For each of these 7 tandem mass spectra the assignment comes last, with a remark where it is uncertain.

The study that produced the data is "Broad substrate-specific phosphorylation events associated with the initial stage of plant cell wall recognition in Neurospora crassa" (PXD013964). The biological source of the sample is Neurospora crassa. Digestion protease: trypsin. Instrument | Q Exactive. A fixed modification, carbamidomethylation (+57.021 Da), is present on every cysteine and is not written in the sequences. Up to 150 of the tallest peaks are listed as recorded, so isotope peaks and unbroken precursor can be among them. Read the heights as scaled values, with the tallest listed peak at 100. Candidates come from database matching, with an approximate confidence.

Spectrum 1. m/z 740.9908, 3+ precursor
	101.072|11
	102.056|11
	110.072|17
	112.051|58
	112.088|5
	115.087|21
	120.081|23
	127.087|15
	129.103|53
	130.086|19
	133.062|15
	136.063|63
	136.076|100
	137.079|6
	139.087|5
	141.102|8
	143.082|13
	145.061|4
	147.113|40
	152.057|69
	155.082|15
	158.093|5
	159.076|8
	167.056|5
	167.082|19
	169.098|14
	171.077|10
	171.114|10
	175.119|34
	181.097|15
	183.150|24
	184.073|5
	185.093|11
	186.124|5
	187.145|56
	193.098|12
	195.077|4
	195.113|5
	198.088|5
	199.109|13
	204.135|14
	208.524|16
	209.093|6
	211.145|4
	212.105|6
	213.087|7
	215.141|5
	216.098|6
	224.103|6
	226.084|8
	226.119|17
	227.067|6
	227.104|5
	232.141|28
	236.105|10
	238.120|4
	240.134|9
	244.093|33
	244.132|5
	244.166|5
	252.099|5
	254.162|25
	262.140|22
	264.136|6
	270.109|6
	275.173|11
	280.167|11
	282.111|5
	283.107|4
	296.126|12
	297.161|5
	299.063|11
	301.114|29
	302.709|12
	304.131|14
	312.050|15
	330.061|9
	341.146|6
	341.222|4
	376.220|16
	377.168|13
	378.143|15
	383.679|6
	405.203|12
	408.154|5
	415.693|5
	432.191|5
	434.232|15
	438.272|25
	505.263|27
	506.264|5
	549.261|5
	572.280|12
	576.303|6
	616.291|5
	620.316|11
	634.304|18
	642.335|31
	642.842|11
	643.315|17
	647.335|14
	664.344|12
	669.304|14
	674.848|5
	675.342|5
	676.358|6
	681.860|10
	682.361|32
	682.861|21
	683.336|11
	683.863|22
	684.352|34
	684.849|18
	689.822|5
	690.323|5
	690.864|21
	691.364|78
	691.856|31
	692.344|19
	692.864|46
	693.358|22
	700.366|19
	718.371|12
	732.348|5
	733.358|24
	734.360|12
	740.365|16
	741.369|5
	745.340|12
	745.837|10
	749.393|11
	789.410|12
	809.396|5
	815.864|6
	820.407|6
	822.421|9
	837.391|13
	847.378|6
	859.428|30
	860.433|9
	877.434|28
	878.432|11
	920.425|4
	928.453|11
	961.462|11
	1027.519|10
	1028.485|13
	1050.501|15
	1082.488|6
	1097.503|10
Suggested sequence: AAS(+79.97)EGRDPATSGYGSVEETAGK with an M+1 precursor
Estimated confidence: 65%
Close rivals: AASEGRDPAT(+79.97)SGYGSVEETAGK with an M+1 precursor, probability 15%; AASEGRDPATS(+79.97)GYGSVEETAGK with an M+1 precursor, probability 15%
Taxon: Neurospora crassa
Annotated peaks (top candidate): 102.056 Imm-E, 112.088 Imm-R-NH3, 115.087 a2, 129.103 y1-H2O, 130.086 y1-NH3, 136.076 Imm-Y, 137.079 Imm-Y iso1, 143.082 b2, 147.113 y1, 186.124 y2-H2O, 204.135 y2, 212.105 b3-H3PO4, 244.132 y5-H2O++, 275.173 y3, 341.146 b4-H3PO4, 376.220 y4, 383.679 b8-H3PO4++, 505.263 y5, 506.264 y5 iso1, 549.261 y11++, 616.291 y6-H2O, 634.304 y6, 820.407 y8, 837.391 b9-H3PO4, 877.434 y9, 878.432 y9 iso1, 1082.488 b12-H3PO4

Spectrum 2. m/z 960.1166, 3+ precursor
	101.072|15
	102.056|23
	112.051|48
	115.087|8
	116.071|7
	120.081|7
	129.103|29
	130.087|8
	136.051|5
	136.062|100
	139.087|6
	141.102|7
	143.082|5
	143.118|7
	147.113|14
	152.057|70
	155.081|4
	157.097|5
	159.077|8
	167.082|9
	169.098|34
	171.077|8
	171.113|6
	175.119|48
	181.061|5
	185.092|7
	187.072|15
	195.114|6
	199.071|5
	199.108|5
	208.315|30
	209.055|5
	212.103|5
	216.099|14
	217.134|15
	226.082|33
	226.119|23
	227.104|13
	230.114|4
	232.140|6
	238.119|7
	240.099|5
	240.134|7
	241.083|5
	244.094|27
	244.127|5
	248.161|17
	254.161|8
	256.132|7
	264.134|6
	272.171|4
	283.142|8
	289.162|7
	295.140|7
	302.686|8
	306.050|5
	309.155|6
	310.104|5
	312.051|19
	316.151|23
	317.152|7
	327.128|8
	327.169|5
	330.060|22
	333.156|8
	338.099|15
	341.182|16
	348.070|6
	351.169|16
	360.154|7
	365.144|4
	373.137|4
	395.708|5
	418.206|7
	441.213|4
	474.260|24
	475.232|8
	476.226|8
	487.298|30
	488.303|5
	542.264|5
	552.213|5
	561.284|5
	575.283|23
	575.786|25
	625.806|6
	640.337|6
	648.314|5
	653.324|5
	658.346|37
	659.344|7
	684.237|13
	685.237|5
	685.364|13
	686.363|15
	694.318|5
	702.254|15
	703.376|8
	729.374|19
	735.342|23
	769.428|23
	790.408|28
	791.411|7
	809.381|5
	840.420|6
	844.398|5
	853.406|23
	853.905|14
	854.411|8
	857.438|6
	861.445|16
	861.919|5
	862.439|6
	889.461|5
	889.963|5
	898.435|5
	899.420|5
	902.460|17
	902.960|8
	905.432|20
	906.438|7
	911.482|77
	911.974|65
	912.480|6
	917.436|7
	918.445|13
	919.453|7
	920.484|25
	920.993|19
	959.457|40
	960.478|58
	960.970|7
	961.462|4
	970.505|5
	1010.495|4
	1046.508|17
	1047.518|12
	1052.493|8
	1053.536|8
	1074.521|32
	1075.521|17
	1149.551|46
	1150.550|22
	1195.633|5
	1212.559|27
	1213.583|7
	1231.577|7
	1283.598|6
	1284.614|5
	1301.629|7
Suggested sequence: TGGPQTTSPAAQSTASAS(+79.97)PQIQAPSPETK with an M+2 precursor
Estimated confidence: 40%
Close rivals: TGGPQTTS(+79.97)PAAQSTASASPQIQAPSPETK with an M+2 precursor, probability 30%; TGGPQTTSPAAQSTAS(+79.97)ASPQIQAPSPETK with an M+2 precursor, probability 5%; TGGPQTT(+79.97)SPAAQSTASASPQIQAPSPETK with an M+2 precursor, probability 5%; none of these, probability 20%
Taxon: Neurospora crassa
Annotated peaks (top candidate): 101.072 Imm-Q, 102.056 Imm-E, 116.071 y2-NH3++, 129.103 y1-H2O, 130.087 y1-NH3, 147.113 y1, 159.077 b2, 216.099 b3, 248.161 y2, 295.140 b4-H2O, 441.213 b5, 474.260 y4, 542.264 b6, 561.284 y5, 640.337 y6-H2O, 658.346 y6, 659.344 y6 iso1, 729.374 y7, 809.381 b9-H2O, 840.420 y8-NH3, 857.438 y8, 898.435 b10, 959.457 precursor+++, 970.505 y9, 1195.633 y11

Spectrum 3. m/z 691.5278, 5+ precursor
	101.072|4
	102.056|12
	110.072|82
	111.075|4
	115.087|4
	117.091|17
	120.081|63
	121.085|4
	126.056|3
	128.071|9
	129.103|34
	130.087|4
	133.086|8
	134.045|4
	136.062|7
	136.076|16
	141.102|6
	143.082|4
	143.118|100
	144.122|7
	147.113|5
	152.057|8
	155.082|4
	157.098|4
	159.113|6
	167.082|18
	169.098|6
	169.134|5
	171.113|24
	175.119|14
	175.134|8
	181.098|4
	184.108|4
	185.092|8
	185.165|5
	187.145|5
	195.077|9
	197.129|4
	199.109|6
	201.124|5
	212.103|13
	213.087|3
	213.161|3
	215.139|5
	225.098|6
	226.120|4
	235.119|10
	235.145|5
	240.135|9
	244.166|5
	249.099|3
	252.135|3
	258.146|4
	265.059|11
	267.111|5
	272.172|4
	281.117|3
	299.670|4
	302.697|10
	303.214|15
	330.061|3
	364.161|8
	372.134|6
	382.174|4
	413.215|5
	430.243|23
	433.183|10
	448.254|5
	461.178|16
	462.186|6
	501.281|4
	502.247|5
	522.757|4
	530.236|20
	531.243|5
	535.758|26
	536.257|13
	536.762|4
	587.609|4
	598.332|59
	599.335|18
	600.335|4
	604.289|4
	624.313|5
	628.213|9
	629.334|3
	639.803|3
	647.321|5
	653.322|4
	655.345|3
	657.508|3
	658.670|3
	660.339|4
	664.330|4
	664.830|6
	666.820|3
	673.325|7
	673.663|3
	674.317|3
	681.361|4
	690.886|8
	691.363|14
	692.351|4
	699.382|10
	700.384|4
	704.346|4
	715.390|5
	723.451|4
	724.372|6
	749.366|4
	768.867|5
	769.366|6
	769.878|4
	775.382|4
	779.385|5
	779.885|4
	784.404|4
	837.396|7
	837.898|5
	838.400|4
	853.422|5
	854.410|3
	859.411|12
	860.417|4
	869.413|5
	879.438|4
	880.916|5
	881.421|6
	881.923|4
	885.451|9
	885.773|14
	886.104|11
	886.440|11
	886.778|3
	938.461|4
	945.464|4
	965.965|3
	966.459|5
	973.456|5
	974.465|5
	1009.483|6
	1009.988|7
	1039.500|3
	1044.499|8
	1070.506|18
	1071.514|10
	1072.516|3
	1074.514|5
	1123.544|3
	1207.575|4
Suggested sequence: GIPS(+79.97)PEHPPTIVESGLSHELSHPNCTPAPGTR with an M+2 precursor
Estimated confidence: 85%
Close rivals: GIPSPEHPPT(+79.97)IVESGLSHELSHPNCTPAPGTR with an M+2 precursor, probability 15%
Monoisotopic mass: 3450.6028 Da | Explained intensity: 56% | Taxon: Neurospora crassa | Order taken from the database: G1-I2, P3-H7, P8-I11, G15-L16, L20-S21, P29-T31
Annotated peaks (top candidate): 102.056 Imm-E, 110.072 Imm-H, 111.075 Imm-H iso1, 141.102 PA-CO internal, 143.118 a2, 144.122 a2 iso1, 155.082 PG internal, 169.098 PA internal, 171.113 b2, 175.119 y1, 181.098 PT-H2O internal, 184.108 PN-CO internal, 185.165 IV-CO internal, 187.145 TI-CO internal, 197.129 TI-H2O internal, 199.109 PT internal, 201.124 LS internal, 212.103 PN internal, 213.161 IV internal, 215.139 TI internal, 225.098 SH internal, 226.120 APG internal, 235.119 HP internal, 240.135 SGL-H2O internal, 249.099 EH-H2O internal, 258.146 SGL internal, 265.059 PS(+79.97) internal, 267.111 EH internal, 299.670 y6++, 364.161 PEH internal, 372.134 PNC internal, 413.215 y4-NH3, 430.243 y4, 501.281 y5, 535.758 y10++, 536.257 y10++ iso1, 536.762 y10++ iso2, 587.609 y16+++, 598.332 y6, 599.335 y6 iso1, 600.335 y6 iso2, 604.289 y11++, 628.213 PS(+79.97)PEH internal, 653.322 b12++, 673.325 y19+++, 673.663 y19+++ iso1, 699.382 y7, 700.384 y7 iso1, 704.346 y13++, 749.366 y21+++, 768.867 y14++, 769.366 y14++ iso1, 837.396 y15++, 837.898 y15++ iso1, 838.400 y15++ iso2, 859.411 y8, 860.417 y8 iso1, 880.916 y16++, 881.421 y16++ iso1, 881.923 y16++ iso2, 885.451 y25+++, 965.965 y18++, 966.459 y18++ iso1, 973.456 y9, 974.465 y9 iso1, 1009.483 y19++, 1009.988 y19++ iso1, 1070.506 y10, 1071.514 y10 iso1, 1072.516 y10 iso2, 1123.544 y21++, 1207.575 y11

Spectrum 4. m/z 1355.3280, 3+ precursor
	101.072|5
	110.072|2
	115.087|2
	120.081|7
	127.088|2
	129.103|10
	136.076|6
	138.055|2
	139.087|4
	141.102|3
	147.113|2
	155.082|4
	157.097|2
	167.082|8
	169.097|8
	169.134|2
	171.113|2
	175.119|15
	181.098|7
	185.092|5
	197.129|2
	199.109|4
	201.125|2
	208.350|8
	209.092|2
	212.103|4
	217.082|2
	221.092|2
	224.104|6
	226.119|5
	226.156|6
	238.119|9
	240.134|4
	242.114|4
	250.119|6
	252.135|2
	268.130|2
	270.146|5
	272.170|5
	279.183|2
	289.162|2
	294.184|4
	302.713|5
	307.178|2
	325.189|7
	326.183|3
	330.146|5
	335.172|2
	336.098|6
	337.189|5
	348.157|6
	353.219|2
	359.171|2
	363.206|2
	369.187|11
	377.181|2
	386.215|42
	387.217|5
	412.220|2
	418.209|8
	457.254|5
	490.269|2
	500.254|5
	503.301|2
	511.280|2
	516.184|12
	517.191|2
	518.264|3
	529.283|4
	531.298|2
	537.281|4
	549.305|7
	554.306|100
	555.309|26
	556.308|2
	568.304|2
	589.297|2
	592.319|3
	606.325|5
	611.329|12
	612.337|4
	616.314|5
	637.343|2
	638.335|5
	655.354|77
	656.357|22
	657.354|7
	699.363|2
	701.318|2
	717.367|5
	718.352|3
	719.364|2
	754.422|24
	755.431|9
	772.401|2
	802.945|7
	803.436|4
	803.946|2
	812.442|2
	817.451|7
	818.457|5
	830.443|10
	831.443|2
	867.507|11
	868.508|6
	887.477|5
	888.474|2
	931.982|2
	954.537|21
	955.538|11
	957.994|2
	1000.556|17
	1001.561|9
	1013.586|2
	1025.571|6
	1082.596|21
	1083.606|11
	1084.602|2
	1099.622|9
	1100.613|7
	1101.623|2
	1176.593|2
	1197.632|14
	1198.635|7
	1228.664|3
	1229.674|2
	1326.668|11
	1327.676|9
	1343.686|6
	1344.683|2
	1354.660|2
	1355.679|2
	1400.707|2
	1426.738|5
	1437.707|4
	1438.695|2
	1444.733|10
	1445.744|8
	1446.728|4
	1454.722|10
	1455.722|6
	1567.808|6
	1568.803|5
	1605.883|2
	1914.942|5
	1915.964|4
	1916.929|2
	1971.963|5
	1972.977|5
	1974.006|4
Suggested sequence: KPATMSTLGIVEDTPAS(+79.97)PTLGPSYLQEDGASLVTPAPNR with an M+2 precursor
Estimated confidence: 85%
Close rivals: KPATMSTLGIVEDTPASPT(+79.97)LGPSYLQEDGASLVTPAPNR with an M+2 precursor, probability 10%
Monoisotopic mass: 4060.9704 Da | Explained intensity: 75% | Taxon: Neurospora crassa | Order taken from the database: K1-P2, A3-M5, P15-L20, P22-Y24
Annotated peaks (top candidate): 101.072 Imm-Q, 127.088 GP-CO internal, 136.076 Imm-Y, 141.102 PA-CO internal, 155.082 GP internal, 157.097 PS-CO internal, 167.082 PS-H2O internal, 169.097 PA internal, 171.113 LG internal, 175.119 y1, 181.098 TP-H2O internal, 185.092 PS internal, 199.109 TP internal, 201.125 SL internal, 212.103 PN internal, 217.082 DT internal, 224.104 GPS-H2O internal, 226.156 b2, 242.114 GPS internal, 252.135 PAT-H2O internal, 270.146 PAT internal, 279.183 b3-H2O, 289.162 y2, 330.146 PSY-H2O internal, 336.098 PAS(+79.97) internal, 348.157 PSY internal, 369.187 y3-NH3, 386.215 y3, 387.217 y3 iso1, 457.254 y4, 529.283 b5, 537.281 y5-NH3, 554.306 y5, 555.309 y5 iso1, 556.308 y5 iso2, 589.297 PSYLQ internal, 606.325 b12-NH3++, 616.314 b6, 637.343 y6-H2O, 638.335 y6-NH3, 655.354 y6, 656.357 y6 iso1, 717.367 b7, 719.364 y14-NH3++, 754.422 y7, 755.431 y7 iso1, 812.442 b8-H2O, 830.443 b8, 831.443 b8 iso1, 867.507 y8, 868.508 y8 iso1, 887.477 b9, 888.474 b9 iso1, 954.537 y9, 955.538 y9 iso1, 957.994 y18++, 1000.556 b10, 1001.561 b10 iso1, 1025.571 y10, 1082.596 y11, 1083.606 y11 iso1, 1084.602 y11 iso2, 1099.622 b11, 1176.593 y23-H3PO4++, 1197.632 y12, 1198.635 y12 iso1, 1228.664 b12, 1229.674 b12 iso1, 1326.668 y13, 1327.676 y13 iso1, 1343.686 b13, 1344.683 b13 iso1, 1354.660 precursor+++, 1426.738 b14-H2O, 1437.707 y14-NH3, 1444.733 b14, 1445.744 b14 iso1, 1454.722 y14, 1455.722 y14 iso1, 1567.808 y15, 1568.803 y15 iso1, 1914.942 y18, 1971.963 y19, 1972.977 y19 iso1

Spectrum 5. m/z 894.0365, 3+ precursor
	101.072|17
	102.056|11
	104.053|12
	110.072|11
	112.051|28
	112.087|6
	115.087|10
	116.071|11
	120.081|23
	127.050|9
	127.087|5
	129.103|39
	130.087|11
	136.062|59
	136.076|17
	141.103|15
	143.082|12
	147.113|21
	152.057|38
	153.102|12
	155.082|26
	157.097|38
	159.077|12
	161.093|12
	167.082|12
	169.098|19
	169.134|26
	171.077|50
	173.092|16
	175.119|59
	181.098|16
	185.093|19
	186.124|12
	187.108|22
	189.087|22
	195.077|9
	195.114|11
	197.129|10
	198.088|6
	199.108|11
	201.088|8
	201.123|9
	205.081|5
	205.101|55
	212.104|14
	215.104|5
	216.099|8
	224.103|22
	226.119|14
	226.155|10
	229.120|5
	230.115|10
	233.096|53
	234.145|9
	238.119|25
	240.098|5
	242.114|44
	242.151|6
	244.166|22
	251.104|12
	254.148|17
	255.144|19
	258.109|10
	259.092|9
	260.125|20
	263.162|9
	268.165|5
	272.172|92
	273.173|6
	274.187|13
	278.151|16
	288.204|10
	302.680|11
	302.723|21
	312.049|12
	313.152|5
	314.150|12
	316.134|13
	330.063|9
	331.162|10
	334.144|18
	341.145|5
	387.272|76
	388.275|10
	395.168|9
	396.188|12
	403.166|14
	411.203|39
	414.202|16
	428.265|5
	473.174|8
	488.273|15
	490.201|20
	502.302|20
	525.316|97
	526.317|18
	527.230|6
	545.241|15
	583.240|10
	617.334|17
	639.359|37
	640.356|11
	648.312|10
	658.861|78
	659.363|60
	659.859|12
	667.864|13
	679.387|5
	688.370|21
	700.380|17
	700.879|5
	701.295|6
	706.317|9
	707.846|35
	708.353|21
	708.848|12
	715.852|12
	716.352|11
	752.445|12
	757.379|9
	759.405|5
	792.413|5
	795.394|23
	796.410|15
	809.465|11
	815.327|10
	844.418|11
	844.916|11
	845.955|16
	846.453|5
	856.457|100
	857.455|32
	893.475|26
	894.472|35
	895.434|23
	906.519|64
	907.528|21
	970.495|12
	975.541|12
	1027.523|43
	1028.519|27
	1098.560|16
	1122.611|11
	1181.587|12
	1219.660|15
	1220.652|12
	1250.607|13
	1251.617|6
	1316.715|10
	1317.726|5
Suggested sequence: TSAATMSS(+79.97)NPGT(+79.97)PPFS(+79.97)PGLNPGVPR
Estimated confidence: 25%
Close rivals: TSAAT(+79.97)MSSNPGT(+79.97)PPFS(+79.97)PGLNPGVPR, probability 20%; TSAATMS(+79.97)SNPGT(+79.97)PPFS(+79.97)PGLNPGVPR, probability 15%; TSAAT(+79.97)MSS(+79.97)NPGTPPFS(+79.97)PGLNPGVPR, probability 15%; none of these, probability 25%
Annotated peaks (top candidate): 104.053 Imm-M, 112.087 Imm-R-NH3, 120.081 Imm-F, 161.093 a2, 171.077 b2-H2O, 175.119 y1, 186.124 y3++, 189.087 b2, 212.104 SAA-H2O internal, 230.115 SAA internal, 242.114 b3-H2O, 255.144 y2-NH3, 260.125 b3, 263.162 y5++, 268.165 PGL internal, 272.172 y2, 273.173 y2 iso1, 313.152 b4-H2O, 331.162 b4, 414.202 b5-H2O, 428.265 y4, 488.273 y10-H3PO4++, 525.316 y5, 526.317 y5 iso1, 545.241 b6-H2O, 639.359 y6, 658.861 y13-H3PO4++, 659.363 y13-H3PO4++ iso1, 659.859 y13-H3PO4++ iso2, 707.846 y13++, 708.353 y13++ iso1, 752.445 y7, 809.465 y8, 906.519 y9, 907.528 y9 iso1, 975.541 y10-H3PO4, 1122.611 y11-H3PO4, 1219.660 y12-H3PO4, 1316.715 y13-H3PO4, 1317.726 y13-H3PO4 iso1

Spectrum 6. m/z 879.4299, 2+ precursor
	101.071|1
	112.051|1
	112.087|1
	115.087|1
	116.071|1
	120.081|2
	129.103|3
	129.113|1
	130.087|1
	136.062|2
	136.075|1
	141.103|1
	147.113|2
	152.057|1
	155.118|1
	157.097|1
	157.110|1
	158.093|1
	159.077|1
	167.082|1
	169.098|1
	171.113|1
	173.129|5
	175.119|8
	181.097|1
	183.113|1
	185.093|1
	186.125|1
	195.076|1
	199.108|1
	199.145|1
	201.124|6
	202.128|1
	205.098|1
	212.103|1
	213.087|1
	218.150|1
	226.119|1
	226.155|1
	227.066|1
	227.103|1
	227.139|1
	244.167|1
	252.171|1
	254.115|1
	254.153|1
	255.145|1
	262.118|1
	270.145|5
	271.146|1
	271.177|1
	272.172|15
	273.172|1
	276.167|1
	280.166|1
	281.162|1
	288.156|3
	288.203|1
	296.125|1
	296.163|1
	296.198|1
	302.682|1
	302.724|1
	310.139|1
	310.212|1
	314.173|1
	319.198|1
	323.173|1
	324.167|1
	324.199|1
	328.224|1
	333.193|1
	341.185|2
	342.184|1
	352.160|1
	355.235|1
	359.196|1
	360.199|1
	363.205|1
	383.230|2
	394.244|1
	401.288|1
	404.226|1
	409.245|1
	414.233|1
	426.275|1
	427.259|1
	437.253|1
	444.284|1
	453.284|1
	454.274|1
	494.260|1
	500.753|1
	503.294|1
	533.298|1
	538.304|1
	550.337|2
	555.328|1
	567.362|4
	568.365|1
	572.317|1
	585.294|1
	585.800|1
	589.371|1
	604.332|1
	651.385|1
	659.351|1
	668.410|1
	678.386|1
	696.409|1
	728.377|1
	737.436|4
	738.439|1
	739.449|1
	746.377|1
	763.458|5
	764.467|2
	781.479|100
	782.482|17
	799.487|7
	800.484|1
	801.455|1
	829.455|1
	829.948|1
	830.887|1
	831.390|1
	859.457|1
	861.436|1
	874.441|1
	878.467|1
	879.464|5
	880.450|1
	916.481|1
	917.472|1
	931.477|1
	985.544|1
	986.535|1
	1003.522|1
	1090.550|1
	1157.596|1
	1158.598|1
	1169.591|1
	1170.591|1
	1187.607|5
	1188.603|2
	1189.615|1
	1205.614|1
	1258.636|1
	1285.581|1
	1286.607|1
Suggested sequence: SISLAPSSGLSS(+79.97)SVQTR with an M+1 precursor
Estimated confidence: 25%
Close rivals: SISLAPSSGLSSS(+79.97)VQTR with an M+1 precursor, probability 25%; SISLAPSSGLS(+79.97)SSVQTR with an M+1 precursor, probability 25%; SISLAPSS(+79.97)GLSSSVQTR with an M+1 precursor, probability 5%; none of these, probability 20%
Taxon: Neurospora crassa
Annotated peaks (top candidate): 101.071 Imm-Q, 112.087 Imm-R-NH3, 129.113 Imm-R, 157.110 y1-H2O, 158.093 y1-NH3, 173.129 a2, 175.119 y1, 183.113 b2-H2O, 201.124 b2, 202.128 b2 iso1, 270.145 b3-H2O, 271.146 b3-H2O iso1, 276.167 y2, 288.156 b3, 383.230 b4-H2O, 404.226 y3, 454.274 b5-H2O, 503.294 y4, 572.317 y5-H2O, 659.351 y6-H3PO4, 746.377 y7-H3PO4, 859.457 y8-H3PO4, 916.481 y9-H3PO4, 1003.522 y10-H3PO4, 1090.550 y11-H3PO4, 1187.607 y12-H3PO4, 1188.603 y12-H3PO4 iso1, 1189.615 y12-H3PO4 iso2, 1258.636 y13-H3PO4, 1285.581 y12

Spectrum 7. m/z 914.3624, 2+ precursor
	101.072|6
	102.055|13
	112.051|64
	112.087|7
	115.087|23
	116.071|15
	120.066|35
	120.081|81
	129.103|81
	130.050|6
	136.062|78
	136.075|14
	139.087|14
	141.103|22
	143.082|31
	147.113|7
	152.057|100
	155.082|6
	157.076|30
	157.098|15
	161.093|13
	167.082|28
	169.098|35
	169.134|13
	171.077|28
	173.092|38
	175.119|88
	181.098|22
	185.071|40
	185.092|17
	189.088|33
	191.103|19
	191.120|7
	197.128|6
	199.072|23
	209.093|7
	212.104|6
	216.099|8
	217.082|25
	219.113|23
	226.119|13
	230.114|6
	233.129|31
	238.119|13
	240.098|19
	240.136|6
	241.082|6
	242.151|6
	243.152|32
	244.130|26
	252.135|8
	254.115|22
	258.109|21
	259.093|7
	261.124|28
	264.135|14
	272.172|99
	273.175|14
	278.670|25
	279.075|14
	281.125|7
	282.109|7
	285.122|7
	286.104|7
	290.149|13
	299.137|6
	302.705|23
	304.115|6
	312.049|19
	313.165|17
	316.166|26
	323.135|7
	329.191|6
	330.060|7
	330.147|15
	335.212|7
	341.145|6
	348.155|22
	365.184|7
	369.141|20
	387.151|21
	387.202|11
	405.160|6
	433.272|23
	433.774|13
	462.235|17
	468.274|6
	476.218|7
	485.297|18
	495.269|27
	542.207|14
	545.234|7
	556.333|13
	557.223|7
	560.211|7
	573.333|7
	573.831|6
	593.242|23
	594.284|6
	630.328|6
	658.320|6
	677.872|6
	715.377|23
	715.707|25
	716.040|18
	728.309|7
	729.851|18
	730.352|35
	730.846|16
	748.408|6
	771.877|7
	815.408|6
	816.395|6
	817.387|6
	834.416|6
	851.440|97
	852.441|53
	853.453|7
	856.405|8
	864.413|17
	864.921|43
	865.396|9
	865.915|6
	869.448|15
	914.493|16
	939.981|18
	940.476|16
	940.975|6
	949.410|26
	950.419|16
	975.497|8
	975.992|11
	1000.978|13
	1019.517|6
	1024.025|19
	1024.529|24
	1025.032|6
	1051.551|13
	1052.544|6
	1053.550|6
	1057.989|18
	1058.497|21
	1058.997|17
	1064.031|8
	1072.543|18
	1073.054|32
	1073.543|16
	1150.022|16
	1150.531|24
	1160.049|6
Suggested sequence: not identified